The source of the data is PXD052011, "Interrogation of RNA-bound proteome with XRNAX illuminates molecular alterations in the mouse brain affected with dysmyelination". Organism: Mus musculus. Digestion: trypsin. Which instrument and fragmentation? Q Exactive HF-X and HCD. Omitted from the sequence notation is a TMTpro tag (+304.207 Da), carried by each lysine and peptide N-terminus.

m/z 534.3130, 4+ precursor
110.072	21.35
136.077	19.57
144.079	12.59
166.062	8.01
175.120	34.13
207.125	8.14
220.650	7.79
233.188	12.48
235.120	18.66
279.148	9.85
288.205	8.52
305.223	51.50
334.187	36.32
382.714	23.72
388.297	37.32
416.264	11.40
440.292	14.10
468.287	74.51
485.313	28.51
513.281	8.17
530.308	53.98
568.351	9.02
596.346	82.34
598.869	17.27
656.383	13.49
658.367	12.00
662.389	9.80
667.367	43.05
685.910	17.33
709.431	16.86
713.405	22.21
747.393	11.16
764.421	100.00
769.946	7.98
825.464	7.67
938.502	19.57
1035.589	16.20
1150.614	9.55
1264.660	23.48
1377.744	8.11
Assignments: 175.120 y1 +R | 288.205 y2 +I | 416.264 y3 +Q | 530.308 y4 +N | 667.367 y5 +H | 334.187 y5(2+) | 764.421 y6 +P | 382.714 y6(2+) | 598.869 y7(2+) +K | 656.383 y8(2+) +D | 713.405 y9(2+) +N | 769.946 y10(2+) +I | 468.287 b1 +Y | 596.346 b2 +Q | 709.431 b3 +I | 938.502 b5 +ND | 685.910 b6(2+) +K | 513.281 y4-17 | 747.393 y6-17 | 825.464 y11-17(2+) | 440.292 a1 | 568.351 a2 | 207.125 PH-28 internal | 235.120 PH internal | 662.389 NDK internal | 110.072 imm(H) | 136.077 imm(Y)
Possible identities:
  YQINDKPHNQIR (secure)
PTMs: only the fixed ones; Formula: C82[13C]14H154N24[15N]4O26; Calculated mass: 2133.1940 Da; Precursor mass error: +13.5 ppm; Explained intensity: 75%; Protein: Large ribosomal subunit protein mL65 (Mrps30, Q9D0G0); Measured neutral mass: 2133.223 Da; Order taken from the database: none